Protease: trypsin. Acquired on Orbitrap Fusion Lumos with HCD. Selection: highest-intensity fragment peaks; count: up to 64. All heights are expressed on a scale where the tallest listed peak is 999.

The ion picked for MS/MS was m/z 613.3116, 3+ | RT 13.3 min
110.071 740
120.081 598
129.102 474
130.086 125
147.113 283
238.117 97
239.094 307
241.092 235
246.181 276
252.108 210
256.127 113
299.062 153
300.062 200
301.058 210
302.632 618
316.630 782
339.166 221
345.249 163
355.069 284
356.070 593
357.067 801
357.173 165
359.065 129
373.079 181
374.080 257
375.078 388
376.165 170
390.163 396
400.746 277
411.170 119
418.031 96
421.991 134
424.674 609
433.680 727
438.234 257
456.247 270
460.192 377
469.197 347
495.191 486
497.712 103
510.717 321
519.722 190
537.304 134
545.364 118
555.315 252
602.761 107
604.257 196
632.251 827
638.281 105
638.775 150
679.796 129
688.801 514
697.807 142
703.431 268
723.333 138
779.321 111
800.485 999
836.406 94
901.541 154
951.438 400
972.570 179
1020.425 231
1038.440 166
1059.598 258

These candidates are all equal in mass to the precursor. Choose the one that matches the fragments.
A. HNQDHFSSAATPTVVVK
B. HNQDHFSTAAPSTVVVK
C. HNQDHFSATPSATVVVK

C, sequence HNQDHFSATPSATVVVK. In terms of matched b and y ions, the counts are 14 for A, 18 for B and 21 for C.

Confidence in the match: 0.99
Labelled peaks: y8 (800.49); b5 (632.25); b5^2 (316.63); imm(H) (110.07); b7^2 (433.68); b7-H2O^2 (424.67); imm(F) (120.08); b13-H2O^2 (688.80); b4 (495.19); y1-H2O (129.10); b6^2 (390.16); b8-H2O^2 (460.19); b8^2 (469.20); b9-H2O^2 (510.72); b4-H2O^2 (239.09); y1 (147.11); y8^2 (400.75); y2 (246.18); int. PSATV (456.25); y7 (703.43); y11 (1059.60); int. PSATVV (555.32); b9-H2O (1020.43); b2 (252.11); a5 (604.26); b9^2 (519.72); y10 (972.57); b9 (1038.44); int. SATP (357.17); y3 (345.25); y9 (901.54); b12-NH3^2 (638.78); b13^2 (697.81); y1-NH3 (130.09); y5 (545.36); int. PSA (256.13); b6 (779.32); b11-H2O^2 (602.76); b12-H2O^2 (638.28); int. PSA-H2O (238.12)